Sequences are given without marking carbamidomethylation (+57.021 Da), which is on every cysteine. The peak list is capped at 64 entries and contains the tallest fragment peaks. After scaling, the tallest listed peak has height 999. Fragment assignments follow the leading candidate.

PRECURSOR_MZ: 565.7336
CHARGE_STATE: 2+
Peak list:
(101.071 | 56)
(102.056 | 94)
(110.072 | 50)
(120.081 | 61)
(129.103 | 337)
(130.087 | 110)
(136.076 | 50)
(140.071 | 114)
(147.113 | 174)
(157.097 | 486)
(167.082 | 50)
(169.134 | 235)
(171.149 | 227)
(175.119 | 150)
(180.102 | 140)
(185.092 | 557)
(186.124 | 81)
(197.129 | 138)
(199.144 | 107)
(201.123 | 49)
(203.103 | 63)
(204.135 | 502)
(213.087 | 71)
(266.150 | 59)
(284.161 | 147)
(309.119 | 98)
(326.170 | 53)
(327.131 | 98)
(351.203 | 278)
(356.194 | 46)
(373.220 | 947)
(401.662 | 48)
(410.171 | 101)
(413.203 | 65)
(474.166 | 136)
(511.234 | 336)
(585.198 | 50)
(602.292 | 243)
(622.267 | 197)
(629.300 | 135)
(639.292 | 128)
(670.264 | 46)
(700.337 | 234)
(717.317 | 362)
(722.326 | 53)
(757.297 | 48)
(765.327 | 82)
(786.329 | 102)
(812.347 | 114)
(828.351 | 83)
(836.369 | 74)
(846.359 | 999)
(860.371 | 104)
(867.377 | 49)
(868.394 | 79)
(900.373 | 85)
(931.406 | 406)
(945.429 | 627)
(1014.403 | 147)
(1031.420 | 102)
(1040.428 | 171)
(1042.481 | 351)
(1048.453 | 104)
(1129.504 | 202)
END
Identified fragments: 204.14 -> y2; 129.10 -> y1-H2O; 511.23 -> y4; 351.20 -> y3; 622.27 -> y5-NH3; 147.11 -> y1; 474.17 -> b4-H2O; 639.29 -> y5; 130.09 -> y1-NH3; 786.33 -> y6; 327.13 -> b3-H2O; 102.06 -> a1; 900.37 -> y7; 186.12 -> y2-H2O; 836.37 -> y7-CH4SO; 213.09 -> b2-H2O; 203.10 -> a2; 120.08 -> imm F; 101.07 -> imm Q; 722.33 -> y6-CH4SO
Top candidate: ETNM(ox)QCFGK, 99%
Chemical formula: C45H71N13O17S2
Calculated monoisotopic mass: 1129.4532 Da
Error: -0.5 ppm
Share of listed intensity explained: 26%
Bond coverage: 7 of 8
From protein: Kinesin-like protein (Tb10.61.1750, Q388B7)
Measured neutral mass: 1129.453 Da
Order taken from the database: E1-T2

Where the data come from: The biological source of the sample is Trypanosoma brucei. Sample conditions: material: cells; time: bloodstream form. The protease here was trypsin. The measurements were made on Q Exactive. Fragment peaks have been charge-reduced to 1+ wherever their charge could be determined.